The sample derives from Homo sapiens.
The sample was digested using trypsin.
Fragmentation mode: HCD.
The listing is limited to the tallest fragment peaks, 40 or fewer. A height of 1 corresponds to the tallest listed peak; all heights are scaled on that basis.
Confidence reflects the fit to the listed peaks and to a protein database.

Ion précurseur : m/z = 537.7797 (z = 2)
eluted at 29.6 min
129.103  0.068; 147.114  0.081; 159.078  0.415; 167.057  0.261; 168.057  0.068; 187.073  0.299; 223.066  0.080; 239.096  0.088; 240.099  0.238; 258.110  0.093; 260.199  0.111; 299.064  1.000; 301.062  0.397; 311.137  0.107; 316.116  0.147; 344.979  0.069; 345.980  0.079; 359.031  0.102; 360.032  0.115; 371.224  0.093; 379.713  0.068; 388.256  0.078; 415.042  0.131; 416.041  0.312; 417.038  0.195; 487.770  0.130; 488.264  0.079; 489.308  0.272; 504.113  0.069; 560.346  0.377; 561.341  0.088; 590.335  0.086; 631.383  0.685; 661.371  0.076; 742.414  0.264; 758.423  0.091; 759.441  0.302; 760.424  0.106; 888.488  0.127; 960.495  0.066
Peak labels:
631.383,y6
159.078,a2
560.346,y5
759.441,y7
187.073,b2
489.308,y4
742.414,y7-17
240.099,int(EQ-18)
316.116,b3
888.488,y8
260.199,y2
258.110,int(EQ)
147.114,y1
388.256,y3
129.103,y1-18
Possible sequences:
- N(+0.98)AEQAATQLK 0.99
Monoisotopic mass: 1073.5353 Da
Intensity explained: 47%
Bond coverage: 8 of 9
Protein's organism: Homo sapiens
Precursor neutral mass: 1073.545 Da
Stretches of unproven order: N1-A2